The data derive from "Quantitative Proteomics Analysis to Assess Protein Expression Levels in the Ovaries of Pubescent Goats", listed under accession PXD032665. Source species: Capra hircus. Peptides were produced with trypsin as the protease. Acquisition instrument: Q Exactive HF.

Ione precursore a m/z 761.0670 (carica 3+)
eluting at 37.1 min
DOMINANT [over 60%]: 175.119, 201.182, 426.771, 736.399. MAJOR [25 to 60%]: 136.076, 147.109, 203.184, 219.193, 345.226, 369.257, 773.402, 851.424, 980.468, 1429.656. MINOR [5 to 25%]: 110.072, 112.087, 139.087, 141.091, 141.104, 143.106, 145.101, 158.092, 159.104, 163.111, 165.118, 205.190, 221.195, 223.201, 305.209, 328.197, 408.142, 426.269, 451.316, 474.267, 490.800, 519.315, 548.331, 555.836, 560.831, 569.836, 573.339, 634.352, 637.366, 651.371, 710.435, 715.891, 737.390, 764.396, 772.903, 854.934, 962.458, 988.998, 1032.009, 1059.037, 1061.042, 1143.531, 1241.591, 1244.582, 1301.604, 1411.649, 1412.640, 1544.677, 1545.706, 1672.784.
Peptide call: (itraq8)-K(itraq8)DQGTYEDYVEGLR
Assignment confidence: 99%
PTMs: an iTRAQ 8-plex tag on the N-terminus and an iTRAQ 8-plex tag on K1 | Formula: C86[13C]14H157N25[15N]2O33 | Bonds covered: 12 of 13 | Neutral mass: 2280.179 Da | Peptide ends: one end was not made by the enzyme | Residues the ladder does not order: G12-L13
Assignments:
- 426.771: b_2²⁺
- 736.399: y_6
- 175.119: y_1
- 345.226: y_3
- 773.402: b_8²⁺
- 136.076: imm Y
- 369.257: b_1²⁺
- 980.468: y_8
- 851.424: y_7
- 1429.656: y_12
- 1143.531: y_9
- 1412.640: y_12-NH3
- 1301.604: y_11
- 1544.677: y_13
- 490.800: b_3²⁺
- 988.998: b_12-NH3²⁺
- 474.267: y_4
- 573.339: y_5
- 158.092: y_1-NH3
- 519.315: b_4²⁺
- 715.891: b_7²⁺
- 1244.582: y_10
- 560.831: b_5-H2O²⁺
- 569.836: b_5²⁺
- 854.934: b_9²⁺
- 408.142: int YED
- 112.087: imm R-NH3
- 328.197: y_3-NH3
- 1411.649: y_12-H2O
- 651.371: b_6²⁺
- 962.458: y_8-H2O
- 764.396: b_8-H2O²⁺